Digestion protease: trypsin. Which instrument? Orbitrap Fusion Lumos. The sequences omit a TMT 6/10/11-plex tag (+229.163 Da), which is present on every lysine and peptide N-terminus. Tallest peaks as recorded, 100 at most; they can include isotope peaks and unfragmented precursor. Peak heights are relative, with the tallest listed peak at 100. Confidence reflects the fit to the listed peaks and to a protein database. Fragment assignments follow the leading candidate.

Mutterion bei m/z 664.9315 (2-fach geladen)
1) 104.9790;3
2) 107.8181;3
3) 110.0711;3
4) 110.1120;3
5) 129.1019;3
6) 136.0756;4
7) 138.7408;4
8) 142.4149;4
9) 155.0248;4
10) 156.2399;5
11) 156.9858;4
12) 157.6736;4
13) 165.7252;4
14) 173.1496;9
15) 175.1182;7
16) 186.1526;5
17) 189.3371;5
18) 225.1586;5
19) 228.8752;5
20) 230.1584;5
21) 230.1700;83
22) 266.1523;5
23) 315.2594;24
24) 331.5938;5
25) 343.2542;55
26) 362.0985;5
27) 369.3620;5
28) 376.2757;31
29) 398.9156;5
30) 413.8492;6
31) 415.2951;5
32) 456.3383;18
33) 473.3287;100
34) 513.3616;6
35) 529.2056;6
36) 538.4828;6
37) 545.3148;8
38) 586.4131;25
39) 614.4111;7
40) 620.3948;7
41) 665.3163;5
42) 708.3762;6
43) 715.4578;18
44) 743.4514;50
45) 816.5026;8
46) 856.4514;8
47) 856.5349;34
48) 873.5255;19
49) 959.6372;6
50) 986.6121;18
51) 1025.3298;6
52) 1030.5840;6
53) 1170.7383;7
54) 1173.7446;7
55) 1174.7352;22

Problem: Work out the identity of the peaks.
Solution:
y1 +K: 376.2757
y2 +P: 473.3287
y3 +L: 586.4131
y4 +E: 715.4578
y5 +T: 816.5026
y6 +G: 873.5255
y7 +L: 986.6121
b1 +L: 343.2542
b2 +L: 456.3383
b3 +G: 513.3616
b4 +T: 614.4111
b5 +E: 743.4514
b6 +L: 856.5349
a1: 315.2594
whole tag: 230.1700

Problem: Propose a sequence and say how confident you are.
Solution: LLGTELPK
Estimated confidence: near certain
Could also be: none found

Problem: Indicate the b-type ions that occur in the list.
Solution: b1, b2, b3, b4, b5 and b6.

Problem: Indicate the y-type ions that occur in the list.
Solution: y1, y2, y3, y4, y5, y6 and y7.

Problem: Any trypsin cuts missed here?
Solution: Zero missed sites.

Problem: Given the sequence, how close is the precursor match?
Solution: The error is +0.3 ppm, given a calculated m/z of 664.9313.